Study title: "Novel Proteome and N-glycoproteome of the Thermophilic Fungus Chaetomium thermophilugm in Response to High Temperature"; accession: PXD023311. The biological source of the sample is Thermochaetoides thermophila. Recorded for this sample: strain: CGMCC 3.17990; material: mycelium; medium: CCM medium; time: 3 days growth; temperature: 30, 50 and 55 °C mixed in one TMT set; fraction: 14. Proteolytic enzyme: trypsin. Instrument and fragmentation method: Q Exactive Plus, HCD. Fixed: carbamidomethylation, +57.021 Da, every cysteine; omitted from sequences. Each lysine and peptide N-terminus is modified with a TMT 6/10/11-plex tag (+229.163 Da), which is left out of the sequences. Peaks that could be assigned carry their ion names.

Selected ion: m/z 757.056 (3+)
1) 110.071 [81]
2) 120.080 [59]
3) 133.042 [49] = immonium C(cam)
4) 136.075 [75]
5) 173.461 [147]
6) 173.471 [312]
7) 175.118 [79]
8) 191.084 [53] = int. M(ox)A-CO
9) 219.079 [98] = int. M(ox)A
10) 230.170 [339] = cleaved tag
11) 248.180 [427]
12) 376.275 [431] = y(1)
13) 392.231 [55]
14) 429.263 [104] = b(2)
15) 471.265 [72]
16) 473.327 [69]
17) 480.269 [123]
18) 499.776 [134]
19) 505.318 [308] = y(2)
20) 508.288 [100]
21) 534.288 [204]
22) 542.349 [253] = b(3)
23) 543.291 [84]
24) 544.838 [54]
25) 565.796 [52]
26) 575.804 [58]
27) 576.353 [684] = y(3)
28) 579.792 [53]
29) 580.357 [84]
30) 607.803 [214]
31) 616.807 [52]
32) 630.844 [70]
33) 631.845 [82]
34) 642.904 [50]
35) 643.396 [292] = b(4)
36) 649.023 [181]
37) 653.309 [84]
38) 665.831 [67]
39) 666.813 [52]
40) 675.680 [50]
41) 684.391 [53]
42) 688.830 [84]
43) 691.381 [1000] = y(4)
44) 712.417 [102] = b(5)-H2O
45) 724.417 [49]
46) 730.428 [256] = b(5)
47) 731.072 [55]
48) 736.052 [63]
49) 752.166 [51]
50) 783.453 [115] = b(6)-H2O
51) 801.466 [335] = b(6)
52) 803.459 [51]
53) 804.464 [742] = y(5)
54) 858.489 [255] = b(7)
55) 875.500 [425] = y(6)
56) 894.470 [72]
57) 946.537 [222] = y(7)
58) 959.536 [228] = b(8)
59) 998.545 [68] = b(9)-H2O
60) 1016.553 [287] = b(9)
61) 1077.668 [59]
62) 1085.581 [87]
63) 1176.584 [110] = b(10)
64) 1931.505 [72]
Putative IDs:
  QAITSAGTGCM(ox)AALDAEK: 99%
Modified residues: oxidation on M11; Formula: C88[13C]8H163N23[15N]2O33S2; Calculated mass: 2268.1496 Da; Bond coverage: 16 of 17; Protein match: thioredoxin-disulfide reductase (NADPH) (CTHT_0059240, G0SD78); Residues: 658-675; Taxon: Chaetomium thermophilum; Precursor neutral mass: 2268.146 Da; Residues whose order the peaks leave open: Q1-A2